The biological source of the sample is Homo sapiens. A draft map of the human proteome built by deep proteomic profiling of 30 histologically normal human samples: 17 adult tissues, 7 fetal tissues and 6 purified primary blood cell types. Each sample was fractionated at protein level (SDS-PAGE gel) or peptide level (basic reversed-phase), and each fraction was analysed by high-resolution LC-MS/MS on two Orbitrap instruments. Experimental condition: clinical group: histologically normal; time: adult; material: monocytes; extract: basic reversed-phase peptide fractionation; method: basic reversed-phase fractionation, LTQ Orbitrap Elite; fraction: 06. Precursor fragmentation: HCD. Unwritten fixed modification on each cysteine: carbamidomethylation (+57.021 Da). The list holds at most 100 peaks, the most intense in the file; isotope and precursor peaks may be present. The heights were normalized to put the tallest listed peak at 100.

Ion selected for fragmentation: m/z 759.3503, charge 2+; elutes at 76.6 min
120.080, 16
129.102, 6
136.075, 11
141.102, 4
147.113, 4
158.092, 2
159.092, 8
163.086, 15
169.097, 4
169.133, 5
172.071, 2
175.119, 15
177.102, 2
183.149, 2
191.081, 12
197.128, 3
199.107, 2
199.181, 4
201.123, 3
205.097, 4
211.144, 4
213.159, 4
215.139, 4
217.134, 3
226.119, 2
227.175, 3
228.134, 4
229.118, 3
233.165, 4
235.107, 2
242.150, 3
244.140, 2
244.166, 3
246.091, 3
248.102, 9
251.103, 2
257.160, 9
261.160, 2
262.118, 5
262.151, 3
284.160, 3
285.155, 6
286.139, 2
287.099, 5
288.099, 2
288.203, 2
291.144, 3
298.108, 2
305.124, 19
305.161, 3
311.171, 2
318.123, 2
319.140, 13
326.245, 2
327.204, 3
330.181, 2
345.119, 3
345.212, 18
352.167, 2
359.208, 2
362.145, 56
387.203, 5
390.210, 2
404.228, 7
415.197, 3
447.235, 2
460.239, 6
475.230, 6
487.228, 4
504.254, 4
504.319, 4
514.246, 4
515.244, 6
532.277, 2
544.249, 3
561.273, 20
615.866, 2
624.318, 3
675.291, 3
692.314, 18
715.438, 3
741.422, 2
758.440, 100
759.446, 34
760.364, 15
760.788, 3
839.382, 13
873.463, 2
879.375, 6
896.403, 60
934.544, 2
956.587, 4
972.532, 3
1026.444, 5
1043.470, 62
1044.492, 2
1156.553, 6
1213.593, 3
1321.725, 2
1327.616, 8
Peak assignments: y1 +R 175.119 | y2 +S 262.151 | y3 +Q 390.210 | y4 +N 504.254 | y5 +G 561.273 | y6 +M 692.314 | y7 +F 839.382 | y8 +G 896.403 | y9 +F 1043.470 | y10 +L 1156.553 | y13 +GGG 1327.616 | b1 +[+43.0058]-F 191.081 | b2 +G 248.102 | b3 +G 305.124 | b4 +G 362.145 | b5 +L 475.230 | y1-17 158.092 | y2-18 244.140 | y4-17 487.228 | y5-17 544.249 | y6-17 675.291 | y8-17 879.375 | y9-17 1026.444 | a1 163.086 | a5 447.235 | int(GN) 172.071 | int(FG-28) 177.102 | int(FG) 205.097 | int(GGL) 228.134 | int(LF-28) 233.165 | int(LF) 261.160 | int(GGGL) 285.155 | int(FGF) 352.167 | immonium F 120.080
Shortlist:
#1 [+43.0058]-FGGGLFGFMGNQSR - very high
Modified residues: carbamylation on the N-terminus
Formula: C67H96N20O19S
Calculated monoisotopic mass: 1516.6881 Da
Share of listed intensity explained: 50%
Bonds covered: 13 of 13
Order not fixed by the main ion series: none